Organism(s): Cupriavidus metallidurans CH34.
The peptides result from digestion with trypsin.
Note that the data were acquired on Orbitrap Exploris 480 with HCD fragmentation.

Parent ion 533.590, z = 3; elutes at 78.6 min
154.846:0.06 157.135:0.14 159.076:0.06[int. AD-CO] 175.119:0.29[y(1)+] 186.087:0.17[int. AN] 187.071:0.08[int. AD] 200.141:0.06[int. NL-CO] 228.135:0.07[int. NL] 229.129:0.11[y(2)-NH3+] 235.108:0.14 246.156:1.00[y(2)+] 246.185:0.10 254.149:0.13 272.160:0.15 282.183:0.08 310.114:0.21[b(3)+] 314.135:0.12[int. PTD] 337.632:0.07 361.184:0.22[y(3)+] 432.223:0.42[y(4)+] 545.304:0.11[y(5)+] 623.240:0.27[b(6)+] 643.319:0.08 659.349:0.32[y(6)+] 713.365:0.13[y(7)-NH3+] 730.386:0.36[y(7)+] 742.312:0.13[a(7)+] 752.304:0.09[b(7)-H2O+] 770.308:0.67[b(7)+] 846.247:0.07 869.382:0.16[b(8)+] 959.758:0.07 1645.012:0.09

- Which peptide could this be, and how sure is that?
  DGHPTDFVANLADAR
Confidence: high

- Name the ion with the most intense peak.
  The peak at m/z 246.156 is the ion y(2)+, which here means the last 2 residues (AR), charge 1+.

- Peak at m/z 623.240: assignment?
  m/z 623.240 is identified as b(6)+, representing the first 6 residues (DGHPTD), charge 1+.